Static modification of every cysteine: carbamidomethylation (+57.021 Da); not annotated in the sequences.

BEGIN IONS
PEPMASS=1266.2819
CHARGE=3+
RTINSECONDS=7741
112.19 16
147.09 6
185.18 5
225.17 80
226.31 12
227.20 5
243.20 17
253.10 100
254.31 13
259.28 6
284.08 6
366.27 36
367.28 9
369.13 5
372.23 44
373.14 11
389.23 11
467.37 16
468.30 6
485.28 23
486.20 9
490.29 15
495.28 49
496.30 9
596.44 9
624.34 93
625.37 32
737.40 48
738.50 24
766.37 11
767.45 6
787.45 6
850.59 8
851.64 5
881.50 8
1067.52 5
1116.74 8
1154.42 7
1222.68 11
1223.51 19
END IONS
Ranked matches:
1) [Delta:H(2)C(2)]-LIIEELLEDGSDPDALYTIEHHLSADDFETLEK (40%)
2) anything else (60%)
Fragment matches:
y1 147.09
y3 389.23
y4 490.29
y6 766.37
y7 881.50
y9 1067.52
y10 1154.42
y19²⁺ 1116.74
y21²⁺ 1222.68
b2 253.10
b3 366.27
b4 495.28
b5 624.34
b6 737.40
b6²⁺ 369.13
b7 850.59
y3-NH3 372.23
a1 112.19
a2 225.17
a4 467.37
b3 M+1 367.28
y3-NH3 M+1 373.14
b4 M+1 496.30
b5 M+1 625.37
b6 M+1 738.50
y6 M+1 767.45
b7 M+1 851.64

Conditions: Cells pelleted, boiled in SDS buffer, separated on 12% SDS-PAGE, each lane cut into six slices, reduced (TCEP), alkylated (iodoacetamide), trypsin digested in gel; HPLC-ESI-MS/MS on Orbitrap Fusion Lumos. The sample: organism: Salmonella enterica serovar Typhimurium; material: cells; medium: M9CA medium with glucose. Proteolysis: trypsin. Mass spectrometer used: Orbitrap Fusion Lumos. Fragment m/z values are accurate only to about 0.5.